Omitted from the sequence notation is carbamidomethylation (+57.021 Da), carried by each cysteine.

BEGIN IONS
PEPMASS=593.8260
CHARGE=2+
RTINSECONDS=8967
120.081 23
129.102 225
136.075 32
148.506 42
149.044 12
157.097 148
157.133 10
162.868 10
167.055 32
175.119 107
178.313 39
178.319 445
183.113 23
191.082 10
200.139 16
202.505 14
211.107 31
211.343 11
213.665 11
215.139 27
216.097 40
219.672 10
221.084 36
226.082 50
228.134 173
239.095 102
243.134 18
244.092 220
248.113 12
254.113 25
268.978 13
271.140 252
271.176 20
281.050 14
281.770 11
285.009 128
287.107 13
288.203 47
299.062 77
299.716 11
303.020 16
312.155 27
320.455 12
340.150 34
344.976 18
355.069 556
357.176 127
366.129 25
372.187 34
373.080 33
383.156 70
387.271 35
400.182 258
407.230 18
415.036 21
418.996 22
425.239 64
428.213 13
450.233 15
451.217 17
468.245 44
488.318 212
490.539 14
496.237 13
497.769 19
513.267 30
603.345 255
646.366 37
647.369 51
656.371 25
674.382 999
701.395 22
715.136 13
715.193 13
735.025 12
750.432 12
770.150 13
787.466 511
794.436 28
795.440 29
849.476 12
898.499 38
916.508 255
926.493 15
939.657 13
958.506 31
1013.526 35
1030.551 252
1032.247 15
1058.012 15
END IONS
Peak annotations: 175.119 -> y1 | 288.203 -> y2 | 387.271 -> y3 | 488.318 -> y4 | 603.345 -> y5 | 674.382 -> y6 | 787.466 -> y7 | 916.508 -> y8 | 1030.551 -> y9 | 157.097 -> b1 | 271.140 -> b2 | 400.182 -> b3 | 513.267 -> b4 | 271.176 -> y2-NH3 | 656.371 -> y6-H2O | 898.499 -> y8-H2O | 1013.526 -> y9-NH3 | 254.113 -> b2-NH3 | 383.156 -> b3-NH3 | 496.237 -> b4-NH3 | 129.102 -> a1 | 372.187 -> a3 | 215.139 -> internal-EI-CO | 216.097 -> internal-NE-CO | 226.082 -> internal-NE-H2O | 243.134 -> internal-EI | 244.092 -> internal-NE | 357.176 -> internal-NEI | 428.213 -> internal-NEIA
Possible sequences: {"[Carbamyl]-LNEIADTVLR": 0.85, "other": 0.15}
Chemical formula: C50H87N15O18
Error: +1.8 ppm
Cleavages seen: 9 of 9
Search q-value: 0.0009
Neutral mass: 1185.637 Da
Order not shown by the fragments: none

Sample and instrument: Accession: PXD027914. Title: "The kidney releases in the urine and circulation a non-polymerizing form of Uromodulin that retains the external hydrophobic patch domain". Conditions of this sample: organism: Homo sapiens; method: Orbitrap Fusion Lumos, trypsin digest, EThcD. Protease used: trypsin. Fragmentation mode: HCD.